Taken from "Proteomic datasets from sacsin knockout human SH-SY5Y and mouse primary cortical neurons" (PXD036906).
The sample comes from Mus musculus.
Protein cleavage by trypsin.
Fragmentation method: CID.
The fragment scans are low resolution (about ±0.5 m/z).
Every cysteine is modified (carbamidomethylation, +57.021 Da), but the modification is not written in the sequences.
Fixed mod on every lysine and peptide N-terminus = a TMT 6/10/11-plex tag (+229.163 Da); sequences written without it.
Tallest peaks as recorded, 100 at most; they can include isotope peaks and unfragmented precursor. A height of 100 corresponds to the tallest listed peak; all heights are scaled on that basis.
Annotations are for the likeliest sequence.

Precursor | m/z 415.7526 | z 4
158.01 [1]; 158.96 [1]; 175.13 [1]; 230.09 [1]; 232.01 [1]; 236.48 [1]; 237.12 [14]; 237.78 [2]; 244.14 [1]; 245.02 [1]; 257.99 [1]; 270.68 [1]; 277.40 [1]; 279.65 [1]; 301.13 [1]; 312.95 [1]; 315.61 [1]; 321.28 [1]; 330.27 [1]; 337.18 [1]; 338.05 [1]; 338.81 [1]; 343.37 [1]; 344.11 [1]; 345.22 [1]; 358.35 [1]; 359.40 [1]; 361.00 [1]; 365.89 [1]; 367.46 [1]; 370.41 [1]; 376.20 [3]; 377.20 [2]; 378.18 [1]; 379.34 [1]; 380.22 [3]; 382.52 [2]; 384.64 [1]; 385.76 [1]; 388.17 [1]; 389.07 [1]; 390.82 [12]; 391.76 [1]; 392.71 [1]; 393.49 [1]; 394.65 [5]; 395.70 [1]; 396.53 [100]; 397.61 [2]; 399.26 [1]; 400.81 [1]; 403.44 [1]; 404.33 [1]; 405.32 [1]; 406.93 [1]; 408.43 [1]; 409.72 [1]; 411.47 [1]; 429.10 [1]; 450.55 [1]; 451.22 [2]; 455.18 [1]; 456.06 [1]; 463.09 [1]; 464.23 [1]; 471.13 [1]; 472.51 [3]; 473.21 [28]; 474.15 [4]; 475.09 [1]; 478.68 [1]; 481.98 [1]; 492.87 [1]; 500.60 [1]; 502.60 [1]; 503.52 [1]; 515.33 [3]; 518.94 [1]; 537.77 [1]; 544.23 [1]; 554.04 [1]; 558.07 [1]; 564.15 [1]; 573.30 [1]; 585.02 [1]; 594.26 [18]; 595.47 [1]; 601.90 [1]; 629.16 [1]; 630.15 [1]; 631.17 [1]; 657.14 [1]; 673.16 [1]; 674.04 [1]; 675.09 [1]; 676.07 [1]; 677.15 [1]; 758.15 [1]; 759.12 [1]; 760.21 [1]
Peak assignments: 376.20 is y1, 473.21 is y2, 237.12 is y2 2+, 382.52 is y6 3+, 515.33 is b3, 380.22 is b5 2+, 594.26 is b7 2+, 474.15 is y2 13C
Candidates, best first:
1. DAVDEAKPK [high]
Formula: C65[13C]12H129N14[15N]3O22 | Theoretical neutral mass: 1658.9812 Da | Precursor error: +0.1 ppm | Bonds covered: 4 of 8 | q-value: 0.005 | Taxon: Mus musculus | Residues the ladder does not order: D1-V3, D4-E5, A6-K7